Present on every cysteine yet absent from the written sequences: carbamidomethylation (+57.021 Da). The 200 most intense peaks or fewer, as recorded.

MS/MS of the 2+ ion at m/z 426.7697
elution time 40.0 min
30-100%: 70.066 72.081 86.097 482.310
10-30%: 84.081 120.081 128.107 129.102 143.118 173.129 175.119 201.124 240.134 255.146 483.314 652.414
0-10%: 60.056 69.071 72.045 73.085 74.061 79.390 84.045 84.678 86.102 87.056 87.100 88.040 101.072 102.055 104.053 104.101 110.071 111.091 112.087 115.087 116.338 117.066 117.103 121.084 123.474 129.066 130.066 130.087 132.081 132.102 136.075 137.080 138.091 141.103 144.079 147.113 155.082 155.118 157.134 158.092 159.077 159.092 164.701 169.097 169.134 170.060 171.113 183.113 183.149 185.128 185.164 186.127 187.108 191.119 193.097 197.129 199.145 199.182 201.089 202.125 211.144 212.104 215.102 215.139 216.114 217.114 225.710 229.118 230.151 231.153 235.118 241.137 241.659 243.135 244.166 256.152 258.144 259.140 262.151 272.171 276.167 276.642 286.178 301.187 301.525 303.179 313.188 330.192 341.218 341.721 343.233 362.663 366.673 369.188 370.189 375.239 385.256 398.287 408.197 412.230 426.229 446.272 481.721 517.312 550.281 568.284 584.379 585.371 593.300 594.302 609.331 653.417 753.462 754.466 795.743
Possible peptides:
1. VTGLPLPR (0.99)
PTMs: none | Chemical formula: C39H69N11O10 | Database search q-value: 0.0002 | Source protein: ABC transporter ATP-binding protein (OGH68_25160, A0ABY6IEV8) | Taxon: Streptomyces peucetius | Neutral mass: 851.525 Da | Order taken from the database: none
Peaks accounted for:
175.119: y1
272.171: y2
385.256: y3
482.310: y4
241.659: y4²⁺
652.414: y6
753.462: y7
201.124: b2
258.144: b3
158.092: y1-NH3
255.146: y2-NH3
183.113: b2-H2O
240.134: b3-H2O
173.129: a2
230.151: a3
143.118: int. GL-CO
159.077: int. TG
171.113: int. GL
183.149: int. LP-CO
211.144: int. LP
70.066: imm. P
72.081: imm. V
74.061: imm. T
86.097: imm. L/I
112.087: imm. R-NH3
73.085: imm. V iso1
87.100: imm. L/I iso1
202.125: b2 iso1
241.137: b3-H2O iso1
483.314: y4 iso1
653.417: y6 iso1
754.466: y7 iso1

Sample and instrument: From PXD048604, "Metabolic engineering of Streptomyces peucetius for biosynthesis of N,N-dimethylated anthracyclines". The specimen is from Streptomyces peucetius subsp. caesius. enzyme=trypsin. Spectra from Q Exactive HF, fragmentation method HCD.